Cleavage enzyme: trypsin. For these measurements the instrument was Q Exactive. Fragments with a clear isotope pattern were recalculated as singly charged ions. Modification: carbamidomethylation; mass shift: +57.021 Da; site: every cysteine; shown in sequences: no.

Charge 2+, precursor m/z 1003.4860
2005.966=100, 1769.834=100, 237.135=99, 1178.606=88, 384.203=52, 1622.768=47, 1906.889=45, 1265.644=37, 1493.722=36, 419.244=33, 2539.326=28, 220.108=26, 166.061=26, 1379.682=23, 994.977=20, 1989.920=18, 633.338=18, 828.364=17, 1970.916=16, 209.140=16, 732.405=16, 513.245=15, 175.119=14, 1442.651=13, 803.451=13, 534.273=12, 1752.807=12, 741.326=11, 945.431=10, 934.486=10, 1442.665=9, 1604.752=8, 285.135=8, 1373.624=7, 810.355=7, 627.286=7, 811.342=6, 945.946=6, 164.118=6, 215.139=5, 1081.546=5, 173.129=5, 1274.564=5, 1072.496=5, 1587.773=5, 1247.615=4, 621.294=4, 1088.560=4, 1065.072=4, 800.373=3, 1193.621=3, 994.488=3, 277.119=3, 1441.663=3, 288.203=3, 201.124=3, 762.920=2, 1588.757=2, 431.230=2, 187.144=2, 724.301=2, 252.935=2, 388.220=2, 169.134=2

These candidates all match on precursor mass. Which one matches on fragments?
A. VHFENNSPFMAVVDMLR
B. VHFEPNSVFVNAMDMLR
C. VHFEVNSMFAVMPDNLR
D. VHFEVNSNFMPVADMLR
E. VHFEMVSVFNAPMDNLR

Best fit: A

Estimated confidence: near certain, 99%
Peak labels:
175.119  y1
209.140  a2
237.135  b2
277.119  int FE
285.135  int HF
288.203  y2
384.203  b3
419.244  y3
513.245  b4
534.273  y4
627.286  b5
633.338  y5
724.301  b6-NH3
732.405  y6
741.326  b6
800.373  a7
803.451  y7
810.355  b7-H2O
811.342  b7-NH3
828.364  b7
934.486  y8
945.431  y16-NH3^2
994.488  prec-H2O^2
994.977  prec-NH3^2
1081.546  y9
1178.606  y10
1265.644  y11
1274.564  b11
1373.624  b12
1379.682  y12
1493.722  y13
1604.752  y14-H2O
1622.768  y14
1752.807  y15-NH3
1769.834  y15
1906.889  y16
2005.966  prec